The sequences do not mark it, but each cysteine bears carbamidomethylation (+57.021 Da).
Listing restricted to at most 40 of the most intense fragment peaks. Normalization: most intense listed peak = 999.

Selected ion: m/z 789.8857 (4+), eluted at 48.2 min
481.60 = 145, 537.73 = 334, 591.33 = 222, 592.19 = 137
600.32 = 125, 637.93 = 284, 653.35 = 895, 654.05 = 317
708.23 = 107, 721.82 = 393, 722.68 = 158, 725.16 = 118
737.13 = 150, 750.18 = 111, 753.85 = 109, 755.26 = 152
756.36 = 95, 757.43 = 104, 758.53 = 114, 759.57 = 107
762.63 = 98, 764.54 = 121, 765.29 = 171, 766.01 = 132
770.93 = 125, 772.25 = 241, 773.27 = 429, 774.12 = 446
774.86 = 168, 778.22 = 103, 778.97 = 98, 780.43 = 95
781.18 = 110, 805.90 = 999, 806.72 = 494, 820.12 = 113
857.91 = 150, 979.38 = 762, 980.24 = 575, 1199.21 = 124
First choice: IHVEEVIYSEPSYPAPAPPPPHSEAEGEK [0.90]
Modified residues: none
Formula: C143H210N34O47
Precursor mass error: +1.6 ppm
Explained intensity: 46%
Bond coverage: 5 of 28
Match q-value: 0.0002
Observed mass: 3155.514 Da
Stretches of unproven order: I1-E10, P11-Y13, P16-A17, P18-K29
Peak identities: 537.73 y16 3+ | 600.32 b10 2+ | 637.93 y12 2+ | 653.35 y19 3+ | 721.82 y14 2+ | 757.43 y15 2+ | 774.12 b13 2+ | 805.90 y16 2+ | 857.91 b15 2+ | 979.38 y19 2+

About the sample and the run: Proteolysis was carried out with trypsin. Tandem mass spectra were obtained by CID. Fragment tolerance: 0.5 m/z.